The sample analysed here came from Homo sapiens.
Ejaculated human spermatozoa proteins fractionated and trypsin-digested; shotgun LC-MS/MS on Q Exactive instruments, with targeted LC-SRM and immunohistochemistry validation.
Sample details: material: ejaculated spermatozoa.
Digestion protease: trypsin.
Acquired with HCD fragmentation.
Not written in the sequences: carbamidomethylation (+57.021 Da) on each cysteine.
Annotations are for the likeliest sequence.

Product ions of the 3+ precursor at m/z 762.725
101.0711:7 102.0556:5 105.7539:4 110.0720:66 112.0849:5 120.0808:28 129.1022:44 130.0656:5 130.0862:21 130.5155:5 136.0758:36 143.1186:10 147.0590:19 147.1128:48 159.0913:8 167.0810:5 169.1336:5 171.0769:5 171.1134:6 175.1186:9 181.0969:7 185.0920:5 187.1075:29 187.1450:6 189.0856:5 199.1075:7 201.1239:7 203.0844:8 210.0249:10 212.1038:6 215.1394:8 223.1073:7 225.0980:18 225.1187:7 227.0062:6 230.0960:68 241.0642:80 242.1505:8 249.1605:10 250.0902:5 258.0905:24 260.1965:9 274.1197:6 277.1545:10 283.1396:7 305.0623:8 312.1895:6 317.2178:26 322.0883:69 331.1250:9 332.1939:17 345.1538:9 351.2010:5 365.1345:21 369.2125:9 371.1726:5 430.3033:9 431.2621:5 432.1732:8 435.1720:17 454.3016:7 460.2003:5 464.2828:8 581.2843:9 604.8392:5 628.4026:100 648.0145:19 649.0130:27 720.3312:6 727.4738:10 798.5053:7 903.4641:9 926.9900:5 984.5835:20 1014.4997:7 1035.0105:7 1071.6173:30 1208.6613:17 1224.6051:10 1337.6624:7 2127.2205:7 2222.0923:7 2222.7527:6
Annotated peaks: 147.1128 = y1+, 260.1965 = y2+, 317.2178 = y3+, 430.3033 = y4+, 628.4026 = y6+, 727.4738 = y7+, 798.5053 = y8+, 984.5835 = y9+, 1071.6173 = y10+, 1208.6613 = y11+, 604.8392 = y11++, 322.0883 = b2+, 435.1720 = b3+, 129.1022 = y1-H2O+, 130.0862 = y1-NH3+, 258.0905 = b2-CH4SO+, 371.1726 = b3-CH4SO+, 147.0590 = a1+, 312.1895 = PTL internal, 331.1250 = SQD internal, 345.1538 = SWA internal, 369.2125 = AVPT internal, 432.1732 = TSQD internal, 101.0711 = immonium Q, 110.0720 = immonium H, 159.0913 = immonium W
Candidates: {"(carb)-MM(ox)ITSQDVLHSWAVPTLGLK": "80%", "(carb)-M(ox)MITSQDVLHSWAVPTLGLK": "20%"}
The peaks do not settle the modification site.
Protein match: Cytochrome c oxidase subunit 2 (MT-CO2, P00403)
Residues: 152-171
Taxon: Homo sapiens